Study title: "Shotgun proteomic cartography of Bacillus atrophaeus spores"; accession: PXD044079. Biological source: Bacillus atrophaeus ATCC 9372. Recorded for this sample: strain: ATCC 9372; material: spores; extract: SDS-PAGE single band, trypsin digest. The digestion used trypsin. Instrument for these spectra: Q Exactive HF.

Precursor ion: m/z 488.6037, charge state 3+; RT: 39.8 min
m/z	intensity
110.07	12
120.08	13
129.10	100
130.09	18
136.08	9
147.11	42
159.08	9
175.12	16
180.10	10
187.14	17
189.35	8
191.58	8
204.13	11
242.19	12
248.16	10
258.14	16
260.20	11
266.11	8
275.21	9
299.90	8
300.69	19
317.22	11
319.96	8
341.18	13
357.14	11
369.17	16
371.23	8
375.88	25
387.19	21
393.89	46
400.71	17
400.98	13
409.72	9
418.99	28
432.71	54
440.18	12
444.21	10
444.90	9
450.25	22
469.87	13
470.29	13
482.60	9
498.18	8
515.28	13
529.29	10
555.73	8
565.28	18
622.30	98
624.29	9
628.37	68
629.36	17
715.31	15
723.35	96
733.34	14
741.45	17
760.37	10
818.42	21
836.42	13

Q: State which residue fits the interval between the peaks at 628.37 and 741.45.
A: The gap equals 113.08 and corresponds to leucine or isoleucine (L/I), which has a residue mass of 113.08.

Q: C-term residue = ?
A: K (lysine).

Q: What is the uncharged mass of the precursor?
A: That works out to 1462.789 Da: (m/z − 1.00728) × 3.

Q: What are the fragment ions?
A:
y1	147.11
y2	248.16
y4	450.25
y5	565.28
y6	622.30
y7	723.35
y8	836.42
b2	242.19
b3	371.23
b5	529.29
b6	628.37
b7	741.45
y1-H2O	129.10
y1-NH3	130.09
y8-H2O	818.42
y8-H2O++	409.72
precursor-H2O+++	482.60
int TG	159.08
int KE	258.14
int ETGV	387.19

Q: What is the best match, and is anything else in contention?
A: LKETGVLTGDTTTK
How sure: almost certain, 99%
Alternative assignments: none found

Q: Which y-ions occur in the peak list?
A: y1, y2, y4, y5, y6, y7 and y8.

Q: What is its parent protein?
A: Carboxy-terminal processing protease (BATR1942_08490, A0ABM5LXJ9), residues 426 to 439.